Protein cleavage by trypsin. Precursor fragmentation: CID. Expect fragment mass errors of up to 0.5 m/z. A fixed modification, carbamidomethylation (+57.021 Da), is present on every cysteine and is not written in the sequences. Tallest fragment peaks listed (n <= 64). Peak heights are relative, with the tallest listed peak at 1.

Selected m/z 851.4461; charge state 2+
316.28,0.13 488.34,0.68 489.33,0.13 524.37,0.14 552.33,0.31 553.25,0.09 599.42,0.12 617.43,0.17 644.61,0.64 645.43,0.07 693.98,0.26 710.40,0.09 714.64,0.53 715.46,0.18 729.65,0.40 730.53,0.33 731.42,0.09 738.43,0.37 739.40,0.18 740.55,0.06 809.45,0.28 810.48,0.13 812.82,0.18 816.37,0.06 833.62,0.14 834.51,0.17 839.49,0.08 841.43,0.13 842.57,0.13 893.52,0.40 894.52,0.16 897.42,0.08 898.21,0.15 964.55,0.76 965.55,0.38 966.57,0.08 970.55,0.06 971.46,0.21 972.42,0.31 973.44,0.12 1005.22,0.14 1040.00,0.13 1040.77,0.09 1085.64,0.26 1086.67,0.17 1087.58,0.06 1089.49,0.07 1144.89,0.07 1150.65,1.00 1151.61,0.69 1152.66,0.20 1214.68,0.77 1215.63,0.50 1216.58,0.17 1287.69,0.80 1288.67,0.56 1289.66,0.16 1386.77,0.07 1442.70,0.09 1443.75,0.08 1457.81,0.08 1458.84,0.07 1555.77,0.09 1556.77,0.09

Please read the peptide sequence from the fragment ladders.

The 2+ precursor at m/z 851.4461 corresponds to a neutral mass of 1700.878 Da.

With water plus a proton (19.018) as the starting point, the y ladder from the C-terminus reads:
y(n) 488.34: +469.32 = residues left unassigned
y(n) 617.43: +129.09 = E
y(n) 893.52: +276.09 = a gap that could be E + F, or E + M(+15.99), or L/I + Y
y(n) 964.55: +71.03 = A
y(n) 1150.65: +186.10 = W
y(n) 1287.69: +137.04 = H
y(n) 1386.77: +99.08 = V
y(n) 1457.81: +71.04 = A
The whole peptide (MH+) lies 244.07 above the last y ion, matching a gap that could be D + E, or F + P, or L/I + M, or M(+15.99) + P

Reading the b ions from the N-terminus, with a proton (1.007) as the start:
b(n) 316.28: +315.27 = a gap that could be E + W
b(n) 552.33: +236.05 = a gap that could be H + V
b(n) 738.43: +186.10 = W
b(n) 809.45: +71.02 = A
b(n) 972.42: +162.97 = Y
b(n) 1085.64: +113.22 = L/I
b(n) 1214.68: +129.04 = E
b(n) 1442.70: +228.02 = a gap that could be D + L/I, or E + V, or M + P, or N + N
b(n) 1555.77: +113.07 = L/I
Whole peptide (MH+, less water) minus the last b ion: 128.10 = K/Q

That gives [gap 244.07]AVHWAYLE[gap 228.02]L(K/Q); these steps do not settle the rest. Leu and Ile weigh the same, so both are written L.

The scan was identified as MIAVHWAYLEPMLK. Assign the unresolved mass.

244.07: MI, 244.125 by calculation
228.02: PM, 228.093 by calculation
Its calculated mass is 1700.878 Da, and the precursor gives 1700.878.

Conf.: 0.99
Matched peaks: 316.28 = b3, 488.34 = y4, 489.33 = y4 13C, 524.37 = a5, 552.33 = b5, 553.25 = b5 13C, 617.43 = y5, 644.61 = y10++, 693.98 = y11++, 710.40 = a6, 729.65 = y12++, 738.43 = b6, 739.40 = b6 13C, 809.45 = b7, 810.48 = b7 13C, 893.52 = y7, 894.52 = y7 13C, 964.55 = y8, 965.55 = y8 13C, 972.42 = b8, 973.44 = b8 13C, 1085.64 = b9, 1086.67 = b9 13C, 1150.65 = y9, 1151.61 = y9 13C, 1214.68 = b10, 1215.63 = b10 13C, 1287.69 = y10, 1288.67 = y10 13C, 1386.77 = y11, 1442.70 = b12, 1443.75 = b12 13C, 1457.81 = y12, 1458.84 = y12 13C, 1555.77 = b13, 1556.77 = b13 13C